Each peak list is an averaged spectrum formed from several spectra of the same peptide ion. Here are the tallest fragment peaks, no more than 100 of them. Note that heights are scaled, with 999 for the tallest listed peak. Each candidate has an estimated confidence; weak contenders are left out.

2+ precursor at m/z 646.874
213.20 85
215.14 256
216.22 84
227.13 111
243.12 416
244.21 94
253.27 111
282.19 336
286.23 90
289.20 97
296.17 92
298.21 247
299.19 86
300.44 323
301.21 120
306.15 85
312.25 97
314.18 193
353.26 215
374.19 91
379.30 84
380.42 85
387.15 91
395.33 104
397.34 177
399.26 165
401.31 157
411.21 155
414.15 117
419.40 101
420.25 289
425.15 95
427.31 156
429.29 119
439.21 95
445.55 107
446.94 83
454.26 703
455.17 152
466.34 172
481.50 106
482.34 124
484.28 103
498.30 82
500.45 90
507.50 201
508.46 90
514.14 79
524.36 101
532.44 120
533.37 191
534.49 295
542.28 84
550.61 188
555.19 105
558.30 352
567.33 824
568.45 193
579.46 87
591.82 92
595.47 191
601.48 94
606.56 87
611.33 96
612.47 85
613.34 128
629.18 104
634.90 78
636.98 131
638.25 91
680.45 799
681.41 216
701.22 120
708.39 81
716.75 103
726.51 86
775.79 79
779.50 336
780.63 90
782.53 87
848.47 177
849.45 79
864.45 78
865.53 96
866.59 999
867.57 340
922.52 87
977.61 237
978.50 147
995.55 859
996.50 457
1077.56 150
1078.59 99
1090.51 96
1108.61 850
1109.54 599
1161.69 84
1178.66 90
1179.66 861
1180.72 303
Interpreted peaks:
567.33: y5
680.45: y6 +L
779.50: y7 +V
866.59: y8 +S
995.55: y9 +E
498.30: y9++
1108.61: y10 +L
1179.66: y11 +A
298.21: b3 +IAL
427.31: b4 +E
514.14: b5 +S
613.34: b6 +V
726.51: b7 +L
374.19: y3-NH3
848.47: y8-H2O
1161.69: y11-H2O
399.26: a4
568.45: y5 isotope
681.41: y6 isotope
780.63: y7 isotope
867.57: y8 isotope
996.50: y9 isotope
1109.54: y10 isotope
1180.72: y11 isotope
Best hit: IALESVLL[+6.0201]GDKE
How sure: 0.99
Calculated monoisotopic mass: 1291.7331 Da
Share of listed intensity explained: 46%
Source protein: Purine nucleoside phosphorylase DeoD-type (deoD, P0ABP8)
Organism: Escherichia coli
Stretches of unproven order: L8-E12

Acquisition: Organism of origin: Escherichia coli. Fragmentation | HCD. The fragment scans are low resolution (about ±0.5 m/z).